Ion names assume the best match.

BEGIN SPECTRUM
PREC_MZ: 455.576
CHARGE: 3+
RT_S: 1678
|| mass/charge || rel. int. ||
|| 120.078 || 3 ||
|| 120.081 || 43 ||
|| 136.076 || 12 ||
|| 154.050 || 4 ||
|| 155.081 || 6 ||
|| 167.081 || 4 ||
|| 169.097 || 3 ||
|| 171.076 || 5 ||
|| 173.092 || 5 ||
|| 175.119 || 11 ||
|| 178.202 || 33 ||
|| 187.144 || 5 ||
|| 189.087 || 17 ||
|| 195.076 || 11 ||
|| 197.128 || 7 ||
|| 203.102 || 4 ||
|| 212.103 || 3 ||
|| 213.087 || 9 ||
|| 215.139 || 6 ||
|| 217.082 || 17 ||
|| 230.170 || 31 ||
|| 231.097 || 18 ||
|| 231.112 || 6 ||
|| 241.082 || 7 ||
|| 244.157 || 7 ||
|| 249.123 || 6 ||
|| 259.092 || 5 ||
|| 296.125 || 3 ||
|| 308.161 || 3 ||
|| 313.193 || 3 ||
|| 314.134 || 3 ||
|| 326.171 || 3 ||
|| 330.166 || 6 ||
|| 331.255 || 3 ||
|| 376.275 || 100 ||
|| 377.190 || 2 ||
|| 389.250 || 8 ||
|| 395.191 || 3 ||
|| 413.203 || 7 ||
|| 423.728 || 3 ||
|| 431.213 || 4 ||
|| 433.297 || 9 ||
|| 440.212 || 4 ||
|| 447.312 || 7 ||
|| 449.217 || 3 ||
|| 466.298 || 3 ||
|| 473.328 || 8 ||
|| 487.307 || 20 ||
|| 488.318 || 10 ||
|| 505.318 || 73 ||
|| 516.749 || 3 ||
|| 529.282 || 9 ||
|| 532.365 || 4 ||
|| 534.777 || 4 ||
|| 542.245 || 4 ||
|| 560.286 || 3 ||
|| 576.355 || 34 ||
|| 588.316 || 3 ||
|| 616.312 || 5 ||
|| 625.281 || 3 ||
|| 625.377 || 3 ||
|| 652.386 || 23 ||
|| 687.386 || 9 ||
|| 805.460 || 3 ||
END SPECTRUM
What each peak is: [(376.28, "y_1"), (505.32, "y_2"), (576.36, "y_3"), (805.46, "y_5"), (217.08, "b_2"), (330.17, "b_3"), (431.21, "b_4"), (487.31, "y_2-H2O"), (244.16, "y_2-H2O^2"), (687.39, "y_4-NH3"), (413.20, "b_4-H2O"), (542.25, "b_5-H2O"), (189.09, "a_2"), (187.14, "internal LT-CO"), (197.13, "internal LT-H2O"), (203.10, "internal TE-CO"), (213.09, "internal TE-H2O"), (215.14, "internal LT"), (231.10, "internal TE"), (230.17, "tag ion")]
Proposed sequence: SELTETQAEK[TMT6plex]
Confidence: 99%
Competing matches: none found
Mods: a TMT 6/10/11-plex tag on K10 | Chemical formula: C54[13C]4H98N13[15N]O23 | Calculated mass: 1363.7034 Da | Explained intensity: 55% | Bonds covered: 7 of 9 | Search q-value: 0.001 | Species: Mus musculus | Observed mass: 1363.706 Da | Order not fixed by the main ion series: S1-E2, T6-Q7

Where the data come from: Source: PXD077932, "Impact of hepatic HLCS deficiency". organism=Mus musculus. The sample: run type: fraction series; material: liver; genotype: Hlcs floxed; time: 24 h fasted; tmt mix: eGFP-injected control and iCre-injected Hlcs liver knockout; fraction: 20. The digest was prepared with trypsin. How were the spectra acquired? On Orbitrap Fusion Lumos, using HCD.